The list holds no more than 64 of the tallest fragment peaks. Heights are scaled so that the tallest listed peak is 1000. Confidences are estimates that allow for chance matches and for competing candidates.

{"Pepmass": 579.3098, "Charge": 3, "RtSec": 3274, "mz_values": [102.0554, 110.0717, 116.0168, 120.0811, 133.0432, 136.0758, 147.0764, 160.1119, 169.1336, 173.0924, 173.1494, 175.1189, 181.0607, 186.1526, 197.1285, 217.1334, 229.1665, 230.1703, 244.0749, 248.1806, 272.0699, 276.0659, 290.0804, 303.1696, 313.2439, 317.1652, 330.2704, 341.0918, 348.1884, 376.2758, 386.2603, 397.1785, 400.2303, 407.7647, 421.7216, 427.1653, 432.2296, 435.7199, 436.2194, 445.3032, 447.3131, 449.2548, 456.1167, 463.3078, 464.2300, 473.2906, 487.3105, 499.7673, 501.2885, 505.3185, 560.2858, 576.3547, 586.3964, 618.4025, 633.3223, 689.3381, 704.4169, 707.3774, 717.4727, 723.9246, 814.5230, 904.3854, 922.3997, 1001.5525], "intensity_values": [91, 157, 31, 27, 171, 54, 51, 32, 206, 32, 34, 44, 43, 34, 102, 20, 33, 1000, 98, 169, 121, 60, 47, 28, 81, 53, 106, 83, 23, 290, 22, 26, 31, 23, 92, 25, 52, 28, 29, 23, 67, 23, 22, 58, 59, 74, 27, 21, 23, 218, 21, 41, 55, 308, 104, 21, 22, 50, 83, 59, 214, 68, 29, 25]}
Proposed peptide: EC(+57.02)C(+57.02)DK(+229.16)PVLEK(+229.16)
Conf.: 99%
Modified residues: carbamidomethylation on C2, carbamidomethylation on C3, a TMT 6/10/11-plex tag on K5 and a TMT 6/10/11-plex tag on K10; Theoretical neutral mass: 1734.9050 Da; Cleavages seen: 7 of 9; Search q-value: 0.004; Measured neutral mass: 1734.908 Da; Residues whose order the peaks leave open: E1-C2, C3-D4
Labelled peaks: 376.2758 is y1 | 505.3185 is y2 | 618.4025 is y3 | 717.4727 is y4 | 814.5230 is y5 | 407.7647 is y5(2+) | 586.3964 is y6(2+) | 723.9246 is y8(2+) | 290.0804 is b2 | 922.3997 is b5 | 487.3105 is y2-H2O | 272.0699 is b2-H2O | 904.3854 is b5-H2O | 102.0554 is a1 | 633.3223 is int C(+57.02)DK(+229.16) | 133.0432 is imm(C(cam)) | 230.1703 is tag ion

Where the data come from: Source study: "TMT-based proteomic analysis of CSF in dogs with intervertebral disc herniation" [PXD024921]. The sample was sourced from Canis lupus familiaris. The study profiles cerebrospinal fluid proteins in dogs with intervertebral disc herniation and in healthy control dogs, to find disease-related proteins and pathways. Nine affected and six healthy dogs were labelled with TMT 10-plex across two multiplexed experiments, each including a pooled internal standard. Metabolomics was done separately. Sample details: material: cerebrospinal fluid; multiplexed groups: intervertebral disc herniation and healthy control, with pooled internal standard. Digestion: trypsin. Recorded on Q Exactive Plus.